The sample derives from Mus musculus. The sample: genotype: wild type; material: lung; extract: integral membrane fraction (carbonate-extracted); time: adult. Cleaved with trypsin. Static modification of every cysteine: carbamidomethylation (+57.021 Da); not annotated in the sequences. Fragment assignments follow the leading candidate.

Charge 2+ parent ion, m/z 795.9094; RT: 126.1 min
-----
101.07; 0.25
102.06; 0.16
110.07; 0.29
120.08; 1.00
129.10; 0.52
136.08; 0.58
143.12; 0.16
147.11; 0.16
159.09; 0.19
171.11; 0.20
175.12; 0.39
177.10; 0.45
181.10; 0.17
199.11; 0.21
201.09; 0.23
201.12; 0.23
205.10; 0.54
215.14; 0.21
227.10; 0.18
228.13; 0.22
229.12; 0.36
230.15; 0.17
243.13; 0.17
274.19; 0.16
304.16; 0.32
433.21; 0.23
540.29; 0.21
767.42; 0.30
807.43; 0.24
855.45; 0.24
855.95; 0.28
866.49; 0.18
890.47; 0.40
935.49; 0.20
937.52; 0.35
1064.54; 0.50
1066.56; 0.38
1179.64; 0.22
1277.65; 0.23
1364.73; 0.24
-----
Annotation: 175.12 (y1), 807.43 (y7), 935.49 (y8), 1064.54 (y9), 1277.65 (y11), 201.09 (b2), 102.06 (a1), 101.07 (Imm-Q), 120.08 (Imm-F)
ID: EAINVEQAFQ(+0.98)TIAR
Chance of being right: 70%
Neutral mass: 1589.804 Da